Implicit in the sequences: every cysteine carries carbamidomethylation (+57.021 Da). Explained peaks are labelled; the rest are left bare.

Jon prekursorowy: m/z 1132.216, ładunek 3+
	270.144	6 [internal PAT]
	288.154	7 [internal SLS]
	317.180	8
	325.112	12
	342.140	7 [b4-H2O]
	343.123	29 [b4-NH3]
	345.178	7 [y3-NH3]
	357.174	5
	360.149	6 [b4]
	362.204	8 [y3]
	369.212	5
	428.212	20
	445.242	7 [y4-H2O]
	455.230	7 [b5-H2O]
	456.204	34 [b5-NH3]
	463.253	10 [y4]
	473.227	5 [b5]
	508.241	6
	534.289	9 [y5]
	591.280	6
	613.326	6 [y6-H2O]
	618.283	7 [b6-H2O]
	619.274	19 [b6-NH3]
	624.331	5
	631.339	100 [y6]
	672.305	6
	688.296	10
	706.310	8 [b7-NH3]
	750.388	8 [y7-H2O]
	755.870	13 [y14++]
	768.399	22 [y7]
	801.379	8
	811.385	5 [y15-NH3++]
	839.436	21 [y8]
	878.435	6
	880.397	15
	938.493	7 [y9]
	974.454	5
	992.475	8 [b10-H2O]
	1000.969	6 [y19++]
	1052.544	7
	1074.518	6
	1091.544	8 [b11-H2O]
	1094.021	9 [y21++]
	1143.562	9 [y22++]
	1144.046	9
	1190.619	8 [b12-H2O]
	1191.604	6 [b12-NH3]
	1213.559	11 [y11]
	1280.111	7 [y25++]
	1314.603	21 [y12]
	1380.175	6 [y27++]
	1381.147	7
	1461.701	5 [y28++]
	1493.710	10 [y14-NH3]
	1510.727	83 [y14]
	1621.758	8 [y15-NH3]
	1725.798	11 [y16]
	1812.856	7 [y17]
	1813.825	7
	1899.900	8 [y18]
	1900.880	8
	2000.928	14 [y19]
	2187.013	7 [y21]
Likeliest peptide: QSSGLYSLSSVVSVTSSSQPVTCN(+0.98)VAHPATNTK
Probability correct: 95%
Monoisotopic mass: 3393.6358 Da
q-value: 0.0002
Observed mass: 3393.626 Da
Order taken from the database: Q1-G4, S7-L8, S9-V11, S13-V14, S18-Q19, P20-V21, C23-N24, N31-K33

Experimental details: Organisms in this study: Caenorhabditis elegans and Homo sapiens. Enzymatic digestion was performed using trypsin. Acquired on Q Exactive HF with HCD.